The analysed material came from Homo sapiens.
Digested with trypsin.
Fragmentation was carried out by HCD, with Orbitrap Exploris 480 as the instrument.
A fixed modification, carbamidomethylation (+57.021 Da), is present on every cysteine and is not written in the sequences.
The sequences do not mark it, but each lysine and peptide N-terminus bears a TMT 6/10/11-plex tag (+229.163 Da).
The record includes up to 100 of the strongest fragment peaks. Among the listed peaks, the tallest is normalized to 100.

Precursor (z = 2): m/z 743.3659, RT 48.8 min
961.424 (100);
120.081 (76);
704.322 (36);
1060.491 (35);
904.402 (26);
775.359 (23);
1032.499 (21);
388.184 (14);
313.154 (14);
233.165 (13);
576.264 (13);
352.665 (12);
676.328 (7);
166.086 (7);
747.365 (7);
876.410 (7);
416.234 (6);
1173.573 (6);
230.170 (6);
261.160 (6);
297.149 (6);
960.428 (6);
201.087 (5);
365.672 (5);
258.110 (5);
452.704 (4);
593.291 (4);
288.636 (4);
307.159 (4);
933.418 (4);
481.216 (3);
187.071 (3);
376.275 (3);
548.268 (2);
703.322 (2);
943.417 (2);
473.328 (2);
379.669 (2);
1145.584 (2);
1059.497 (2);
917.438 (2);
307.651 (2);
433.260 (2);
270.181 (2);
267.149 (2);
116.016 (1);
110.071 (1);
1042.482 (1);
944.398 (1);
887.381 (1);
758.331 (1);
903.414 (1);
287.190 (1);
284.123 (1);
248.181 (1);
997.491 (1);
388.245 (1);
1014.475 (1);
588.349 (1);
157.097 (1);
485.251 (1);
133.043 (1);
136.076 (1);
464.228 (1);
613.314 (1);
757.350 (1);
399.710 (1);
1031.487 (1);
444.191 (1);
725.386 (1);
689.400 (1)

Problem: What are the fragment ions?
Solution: 166.086 (y1 +F), 313.154 (y2 +F), 287.190 (b1 +G), 416.234 (b2 +E), 576.264 (b3 +C), 704.322 (b4 +Q), 775.359 (b5 +A), 904.402 (b6 +E), 961.424 (b7 +G), 1060.491 (b8 +V), 1173.573 (b9 +L), 757.350 (b5-H2O), 758.331 (b5-NH3), 887.381 (b6-NH3), 943.417 (b7-H2O), 944.398 (b7-NH3), 1042.482 (b8-H2O), 548.268 (a3), 676.328 (a4), 747.365 (a5), 876.410 (a6), 1032.499 (a8), 1145.584 (a9), 157.097 (GV internal), 187.071 (EG internal), 201.087 (AE internal), 233.165 (LF-CO internal), 258.110 (AEG internal), 261.160 (LF internal), 270.181 (GVL internal), 120.081 (immonium F), 133.043 (immonium C(cam)), 230.170 (whole tag)

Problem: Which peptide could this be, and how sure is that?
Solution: GECQAEGVLFF (99%)

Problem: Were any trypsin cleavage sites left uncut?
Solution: Zero missed sites.

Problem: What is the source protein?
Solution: Hemopexin (HPX, P02790), residues 152 to 162.

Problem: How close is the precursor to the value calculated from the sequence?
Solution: Taking 743.3659 as the calculated m/z, the error equals 0.0 ppm.

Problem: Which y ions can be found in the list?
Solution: y1 and y2.